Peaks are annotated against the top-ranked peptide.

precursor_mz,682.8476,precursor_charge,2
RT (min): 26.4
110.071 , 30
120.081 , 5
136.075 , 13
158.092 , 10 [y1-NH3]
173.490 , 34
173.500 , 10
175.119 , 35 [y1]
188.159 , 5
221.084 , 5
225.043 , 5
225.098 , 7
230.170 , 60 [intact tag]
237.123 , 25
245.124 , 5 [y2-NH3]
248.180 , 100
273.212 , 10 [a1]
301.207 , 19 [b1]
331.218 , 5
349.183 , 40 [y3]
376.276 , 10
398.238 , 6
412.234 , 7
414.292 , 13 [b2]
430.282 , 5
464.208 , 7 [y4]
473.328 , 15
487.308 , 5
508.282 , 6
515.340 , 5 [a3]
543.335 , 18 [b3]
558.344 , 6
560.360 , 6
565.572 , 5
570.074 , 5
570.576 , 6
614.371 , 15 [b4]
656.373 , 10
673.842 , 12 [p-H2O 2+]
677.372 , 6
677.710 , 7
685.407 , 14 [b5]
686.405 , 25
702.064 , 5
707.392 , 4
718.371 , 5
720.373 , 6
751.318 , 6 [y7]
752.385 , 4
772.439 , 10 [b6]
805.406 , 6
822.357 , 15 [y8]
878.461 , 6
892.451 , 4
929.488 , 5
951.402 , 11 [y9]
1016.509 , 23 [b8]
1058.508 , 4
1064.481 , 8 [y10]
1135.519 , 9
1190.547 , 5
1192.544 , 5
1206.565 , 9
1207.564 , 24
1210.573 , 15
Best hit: [TMT6plex]-ALEAASEDSSR, probability 99%
Mods: a TMT 6/10/11-plex tag on the N-terminus; Calculated mass: 1363.6782 Da; Bonds covered: 9 of 10; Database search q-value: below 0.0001; Observed mass: 1363.681 Da; Order not shown by the fragments: none

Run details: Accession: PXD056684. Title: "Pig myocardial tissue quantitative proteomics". Sample source (organism): Sus scrofa domesticus. Digestion was done with trypsin. MS2 spectra: HCD, acquired on Orbitrap Fusion.